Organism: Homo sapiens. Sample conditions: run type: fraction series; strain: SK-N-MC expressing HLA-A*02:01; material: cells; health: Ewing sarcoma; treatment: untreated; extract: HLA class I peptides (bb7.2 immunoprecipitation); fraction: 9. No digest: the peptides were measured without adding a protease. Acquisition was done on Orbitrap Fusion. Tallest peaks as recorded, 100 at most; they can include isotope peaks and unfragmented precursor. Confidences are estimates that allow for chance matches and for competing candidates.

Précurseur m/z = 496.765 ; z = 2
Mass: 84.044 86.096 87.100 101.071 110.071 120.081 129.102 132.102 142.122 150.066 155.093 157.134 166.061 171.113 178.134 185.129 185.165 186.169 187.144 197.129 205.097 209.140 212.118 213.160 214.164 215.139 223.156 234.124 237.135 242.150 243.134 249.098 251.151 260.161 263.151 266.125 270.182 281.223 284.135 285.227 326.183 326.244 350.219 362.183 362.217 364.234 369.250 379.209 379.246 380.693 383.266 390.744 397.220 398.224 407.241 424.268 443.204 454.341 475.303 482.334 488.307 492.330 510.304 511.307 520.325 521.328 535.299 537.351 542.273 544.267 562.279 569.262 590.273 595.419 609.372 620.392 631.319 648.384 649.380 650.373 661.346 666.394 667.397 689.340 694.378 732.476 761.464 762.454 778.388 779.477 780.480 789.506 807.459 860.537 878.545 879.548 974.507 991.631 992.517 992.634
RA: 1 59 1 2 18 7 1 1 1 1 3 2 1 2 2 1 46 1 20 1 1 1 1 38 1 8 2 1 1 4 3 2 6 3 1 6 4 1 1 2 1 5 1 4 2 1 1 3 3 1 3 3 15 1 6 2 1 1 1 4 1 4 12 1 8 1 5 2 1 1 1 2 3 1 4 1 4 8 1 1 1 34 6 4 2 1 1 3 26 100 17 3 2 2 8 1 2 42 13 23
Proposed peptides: {"TLFGTFHVA": "good"}
Mods: none | Elemental formula: C48H69N11O12 | Backbone bonds with an ion: 3 of 8 | Taxon: Homo sapiens | Measured neutral mass: 991.515 Da | Order not shown by the fragments: T1-L2, G4-F6, H7-A9
Ion assignments:
- immonium L/I, 86.096
- immonium L/I isotope, 87.100
- immonium H, 110.071
- immonium F, 120.081
- y2-H2O, 171.113
- a2, 187.144
- b2-H2O, 197.129
- b2, 215.139
- y3, 326.183
- y7-H2O 2+, 380.693
- internal GTFH, 443.204
- y6, 631.319
- y7, 778.388
- p, 992.517